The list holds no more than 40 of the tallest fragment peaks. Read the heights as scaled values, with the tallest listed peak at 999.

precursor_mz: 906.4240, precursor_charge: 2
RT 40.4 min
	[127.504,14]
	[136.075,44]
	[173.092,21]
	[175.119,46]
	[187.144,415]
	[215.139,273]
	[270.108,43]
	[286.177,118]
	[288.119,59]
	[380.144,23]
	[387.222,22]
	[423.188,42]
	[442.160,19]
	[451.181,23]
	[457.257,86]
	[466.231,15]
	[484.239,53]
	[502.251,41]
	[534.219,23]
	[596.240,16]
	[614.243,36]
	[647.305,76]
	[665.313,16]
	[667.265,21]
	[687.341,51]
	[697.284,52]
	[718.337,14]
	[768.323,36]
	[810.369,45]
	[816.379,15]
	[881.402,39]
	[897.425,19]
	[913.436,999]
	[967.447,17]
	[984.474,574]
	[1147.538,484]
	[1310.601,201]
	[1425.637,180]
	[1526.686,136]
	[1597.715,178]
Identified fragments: 913.436 is y9; 984.474 is y10; 1147.538 is y11; 187.144 is a2; 215.139 is b2; 1310.601 is y12; 1425.637 is y13; 1597.715 is y15; 1526.686 is y14; 286.177 is b3; 457.257 is y5; 647.305 is b6-H2O; 288.119 is internal ATD; 484.239 is b5-H2O; 687.341 is y7; 175.119 is y1; 810.369 is b7-H2O; 136.075 is immonium Y; 270.108 is internal ATD-H2O; 502.251 is b5; 881.402 is b8-H2O; 380.144 is internal TDY; 451.181 is internal ATDY; 387.222 is b4; 173.092 is internal AT; 442.160 is internal DYY; 897.425 is prec-H2O^2; 967.447 is y10-NH3; 665.313 is b6; 816.379 is y8
Assignment: TIATDYYAPETEGGPAR [99%]
PTMs: none
Intensity explained: 94%
Backbone bonds with an ion: 11 of 16
From protein: Hsp33 protein (Pden_2573, A1B566)
Protein positions: 83-99
Taxon: Paracoccus denitrificans

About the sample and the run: The sample originates from Paracoccus denitrificans SD1. Sample details: material: cells. Digestion was done with trypsin. The instrument in this experiment was Orbitrap Exploris 480; ions were fragmented by HCD.